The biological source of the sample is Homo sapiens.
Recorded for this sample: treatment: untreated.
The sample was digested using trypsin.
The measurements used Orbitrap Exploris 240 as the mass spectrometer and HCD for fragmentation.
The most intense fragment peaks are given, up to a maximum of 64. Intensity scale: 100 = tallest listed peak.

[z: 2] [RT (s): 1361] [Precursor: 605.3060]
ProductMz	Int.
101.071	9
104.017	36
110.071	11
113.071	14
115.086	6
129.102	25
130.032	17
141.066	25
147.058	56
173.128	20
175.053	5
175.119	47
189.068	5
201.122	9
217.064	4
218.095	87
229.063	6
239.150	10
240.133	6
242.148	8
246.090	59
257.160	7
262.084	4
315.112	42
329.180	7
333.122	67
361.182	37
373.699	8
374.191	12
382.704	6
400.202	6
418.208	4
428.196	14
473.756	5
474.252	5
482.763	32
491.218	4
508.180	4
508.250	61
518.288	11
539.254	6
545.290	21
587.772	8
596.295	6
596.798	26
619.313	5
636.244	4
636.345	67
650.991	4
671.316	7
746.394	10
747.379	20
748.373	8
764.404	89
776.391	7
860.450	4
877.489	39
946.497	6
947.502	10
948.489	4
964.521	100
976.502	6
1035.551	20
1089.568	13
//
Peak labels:
m/z 175.119: y1
m/z 361.182: y3
m/z 508.250: y4
m/z 636.345: y5
m/z 764.404: y6
m/z 382.704: y6++
m/z 877.489: y7
m/z 964.521: y8
m/z 482.763: y8++
m/z 1035.551: y9
m/z 246.090: b2
m/z 333.122: b3
m/z 619.313: y5-NH3
m/z 746.394: y6-H2O
m/z 747.379: y6-NH3
m/z 373.699: y6-H2O++
m/z 374.191: y6-NH3++
m/z 947.502: y8-NH3
m/z 473.756: y8-H2O++
m/z 474.252: y8-NH3++
m/z 315.112: b3-H2O
m/z 428.196: b4-H2O
m/z 147.058: a1
m/z 218.095: a2
m/z 596.295: parent-H2O++
m/z 596.798: parent-NH3++
m/z 173.128: int(SL-CO)
m/z 201.122: int(SL)
m/z 242.148: int(LQ)
m/z 257.160: int(QK)
m/z 329.180: int(SLQ)
m/z 101.071: imm. Q
Top hit: C[Propionamide]ASLQKFGER
P(correct): 45%
Lower-ranked matches: C[Propionamide]ASIQKFGER (45%)